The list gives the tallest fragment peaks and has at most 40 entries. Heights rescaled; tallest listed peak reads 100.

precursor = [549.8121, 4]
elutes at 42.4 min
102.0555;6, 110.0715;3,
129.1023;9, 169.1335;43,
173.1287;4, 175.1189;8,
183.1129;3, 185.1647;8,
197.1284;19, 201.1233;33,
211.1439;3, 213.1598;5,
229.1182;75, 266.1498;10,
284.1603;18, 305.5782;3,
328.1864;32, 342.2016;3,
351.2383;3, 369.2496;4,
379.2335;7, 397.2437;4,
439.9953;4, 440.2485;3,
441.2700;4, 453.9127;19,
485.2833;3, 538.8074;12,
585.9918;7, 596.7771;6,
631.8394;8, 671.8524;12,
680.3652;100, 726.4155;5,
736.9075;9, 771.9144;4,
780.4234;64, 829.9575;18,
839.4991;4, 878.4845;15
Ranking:
  VEVLPVSLPGEHGQRLPVNR - 0.99
Modified residues: none | Molecular formula: C97H162N30O28 | Theoretical neutral mass: 2195.2175 Da | Precursor mass error: +0.8 ppm | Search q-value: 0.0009 | Order not shown by the fragments: V1-E2, G10-E11, H12-L16, P17-N19
Annotation:
y1 175.1189
y4 485.2833
y9(2+) 538.8074
y11(2+) 631.8394
y12(2+) 680.3652
y12(3+) 453.9127
y13(2+) 736.9075
y14(2+) 780.4234
y15(2+) 829.9575
y16(2+) 878.4845
y16(3+) 585.9918
b2 229.1182
b3 328.1864
b4 441.2700
y12-NH3(2+) 671.8524
y14-NH3(2+) 771.9144
a2 201.1233
PV-CO internal 169.1335
VL-CO internal 185.1647
PV internal 197.1284
LP internal 211.1439
VL internal 213.1598
PVS-H2O internal 266.1498
PVS internal 284.1603
EVL internal 342.2016
LPVS internal 397.2437
imm E 102.0555
imm H 110.0715

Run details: The sample originates from Mus musculus. Experimental condition: treatment: pulsed SILAC heavy lysine diet. Digest: trypsin. Spectra were acquired by HCD fragmentation.